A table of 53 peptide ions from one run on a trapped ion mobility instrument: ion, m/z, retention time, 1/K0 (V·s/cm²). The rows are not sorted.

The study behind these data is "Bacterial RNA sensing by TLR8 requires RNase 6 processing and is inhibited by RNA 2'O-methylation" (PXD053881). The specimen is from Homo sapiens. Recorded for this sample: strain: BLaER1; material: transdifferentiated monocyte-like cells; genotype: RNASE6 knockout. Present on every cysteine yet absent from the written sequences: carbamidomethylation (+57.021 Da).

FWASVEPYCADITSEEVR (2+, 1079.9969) RT 74.9 min; 1/K0 = 1.205
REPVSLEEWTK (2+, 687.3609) RT 42.1 min; 1/K0 = 0.970
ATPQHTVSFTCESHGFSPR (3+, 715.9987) RT 31.7 min; 1/K0 = 0.985
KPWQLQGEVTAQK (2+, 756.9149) RT 29.9 min; 1/K0 = 1.008
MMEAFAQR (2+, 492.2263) RT 28.0 min; 1/K0 = 0.836
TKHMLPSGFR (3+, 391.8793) RT 14.8 min; 1/K0 = 0.745
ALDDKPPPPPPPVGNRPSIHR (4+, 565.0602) RT 29.2 min; 1/K0 = 0.899
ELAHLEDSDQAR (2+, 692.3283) RT 14.9 min; 1/K0 = 0.963
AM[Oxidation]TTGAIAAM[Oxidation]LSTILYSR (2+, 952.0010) RT 85.2 min; 1/K0 = 1.182
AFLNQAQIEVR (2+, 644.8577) RT 52.5 min; 1/K0 = 0.941
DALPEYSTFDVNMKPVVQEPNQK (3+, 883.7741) RT 71.0 min; 1/K0 = 0.966
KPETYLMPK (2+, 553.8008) RT 18.8 min; 1/K0 = 0.882
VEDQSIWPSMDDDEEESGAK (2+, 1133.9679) RT 61.4 min; 1/K0 = 1.206
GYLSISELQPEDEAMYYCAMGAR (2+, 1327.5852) RT 84.2 min; 1/K0 = 1.321
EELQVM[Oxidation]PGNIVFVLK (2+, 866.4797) RT 83.1 min; 1/K0 = 1.105
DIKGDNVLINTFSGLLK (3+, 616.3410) RT 88.5 min; 1/K0 = 0.879
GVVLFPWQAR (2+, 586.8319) RT 78.0 min; 1/K0 = 0.894
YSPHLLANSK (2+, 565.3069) RT 16.2 min; 1/K0 = 0.892
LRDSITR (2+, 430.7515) RT 7.1 min; 1/K0 = 0.767
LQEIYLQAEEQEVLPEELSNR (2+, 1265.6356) RT 79.4 min; 1/K0 = 1.306
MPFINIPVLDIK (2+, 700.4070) RT 90.3 min; 1/K0 = 1.003
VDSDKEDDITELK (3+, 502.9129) RT 24.7 min; 1/K0 = 0.808
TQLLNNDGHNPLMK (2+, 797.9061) RT 38.6 min; 1/K0 = 1.083
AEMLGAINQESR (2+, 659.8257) RT 34.4 min; 1/K0 = 0.943
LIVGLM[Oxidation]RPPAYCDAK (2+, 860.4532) RT 46.3 min; 1/K0 = 1.125
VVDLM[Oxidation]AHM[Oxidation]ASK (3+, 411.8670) RT 36.7 min; 1/K0 = 0.738
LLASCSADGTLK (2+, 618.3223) RT 26.9 min; 1/K0 = 0.938
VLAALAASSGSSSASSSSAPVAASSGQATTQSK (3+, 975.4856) RT 43.2 min; 1/K0 = 1.197
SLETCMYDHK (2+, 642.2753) RT 18.8 min; 1/K0 = 0.951
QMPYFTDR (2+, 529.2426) RT 38.3 min; 1/K0 = 0.863
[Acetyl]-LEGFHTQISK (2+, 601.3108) RT 38.2 min; 1/K0 = 0.942
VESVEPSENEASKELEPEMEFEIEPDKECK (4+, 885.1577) RT 66.6 min; 1/K0 = 1.017
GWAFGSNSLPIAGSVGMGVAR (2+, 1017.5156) RT 84.0 min; 1/K0 = 1.162
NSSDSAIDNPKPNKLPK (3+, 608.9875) RT 13.3 min; 1/K0 = 0.838
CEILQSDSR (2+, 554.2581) RT 15.2 min; 1/K0 = 0.897
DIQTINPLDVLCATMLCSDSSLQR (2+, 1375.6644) RT 95.2 min; 1/K0 = 1.387
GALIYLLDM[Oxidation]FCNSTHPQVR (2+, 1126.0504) RT 86.0 min; 1/K0 = 1.304
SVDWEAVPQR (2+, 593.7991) RT 40.6 min; 1/K0 = 0.886
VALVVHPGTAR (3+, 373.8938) RT 19.8 min; 1/K0 = 0.759
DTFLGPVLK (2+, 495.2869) RT 65.1 min; 1/K0 = 0.820
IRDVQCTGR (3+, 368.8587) RT 5.9 min; 1/K0 = 0.708
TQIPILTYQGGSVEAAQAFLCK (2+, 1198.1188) RT 85.8 min; 1/K0 = 1.290
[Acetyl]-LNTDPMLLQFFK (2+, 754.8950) RT 92.3 min; 1/K0 = 1.005
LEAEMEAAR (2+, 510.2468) RT 16.7 min; 1/K0 = 0.845
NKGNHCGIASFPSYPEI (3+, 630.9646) RT 61.5 min; 1/K0 = 0.825
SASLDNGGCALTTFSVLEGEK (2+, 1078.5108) RT 76.9 min; 1/K0 = 1.205
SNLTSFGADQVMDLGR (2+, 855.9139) RT 73.6 min; 1/K0 = 1.060
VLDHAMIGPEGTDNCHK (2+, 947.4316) RT 22.1 min; 1/K0 = 1.112
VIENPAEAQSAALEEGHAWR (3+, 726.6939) RT 56.9 min; 1/K0 = 0.972
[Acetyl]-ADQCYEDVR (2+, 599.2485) RT 17.7 min; 1/K0 = 0.899
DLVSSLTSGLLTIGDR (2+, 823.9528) RT 94.0 min; 1/K0 = 1.060
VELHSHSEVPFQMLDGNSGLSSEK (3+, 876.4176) RT 61.0 min; 1/K0 = 0.960
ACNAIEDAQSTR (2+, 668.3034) RT 14.2 min; 1/K0 = 0.939